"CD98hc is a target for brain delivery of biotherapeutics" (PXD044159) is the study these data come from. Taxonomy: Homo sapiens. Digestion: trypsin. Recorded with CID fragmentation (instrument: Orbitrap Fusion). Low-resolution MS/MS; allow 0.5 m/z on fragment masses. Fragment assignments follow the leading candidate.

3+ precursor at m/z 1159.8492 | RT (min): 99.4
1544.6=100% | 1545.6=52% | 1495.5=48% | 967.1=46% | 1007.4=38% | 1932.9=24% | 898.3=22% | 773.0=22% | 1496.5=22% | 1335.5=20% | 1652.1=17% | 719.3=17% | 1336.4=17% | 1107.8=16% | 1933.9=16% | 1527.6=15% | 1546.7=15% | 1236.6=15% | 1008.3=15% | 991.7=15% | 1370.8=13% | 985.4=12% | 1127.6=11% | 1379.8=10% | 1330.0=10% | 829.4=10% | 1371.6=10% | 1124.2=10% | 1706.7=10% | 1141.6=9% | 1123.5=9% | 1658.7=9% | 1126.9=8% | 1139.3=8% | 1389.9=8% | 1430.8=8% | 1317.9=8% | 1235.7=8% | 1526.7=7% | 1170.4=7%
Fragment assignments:
m/z 898.3: y7
m/z 985.4: y8 +S
m/z 1544.6: y13
m/z 773.0: y13^2
m/z 829.4: y14^2 +I
m/z 991.7: y17^2 +PLN
m/z 1235.7: y21^2
m/z 1379.8: y23^2 +C(cam)Q
m/z 719.3: b5
m/z 1007.4: b7 +C(cam)Q
m/z 1335.5: b10 +PC(cam)A
m/z 1495.5: b11 +C(cam)
m/z 1932.9: b15
m/z 967.1: b15^2
m/z 1652.1: b27^2
m/z 1526.7: y13-18
m/z 1527.6: y13-17
m/z 1370.8: y23-18^2
m/z 1008.3: b7 13C
m/z 1336.4: b10 13C
m/z 1496.5: b11 13C
m/z 1545.6: y13 13C
m/z 1933.9: b15 13C
Hits:
#1 (tmt)-GTSEDC(cam)QPC(cam)AC(cam)PLNIPSNNFSPTC(cam)HLDR at M+1 (fairly confident, 85%)
Modified residues: a TMT 6/10/11-plex tag on the N-terminus, carbamidomethylation on C6, carbamidomethylation on C9, carbamidomethylation on C11 and carbamidomethylation on C24
Bond coverage: 9 of 27
Protein: Laminin subunit alpha-2 (LAMA2, P24043)
Organism: Homo sapiens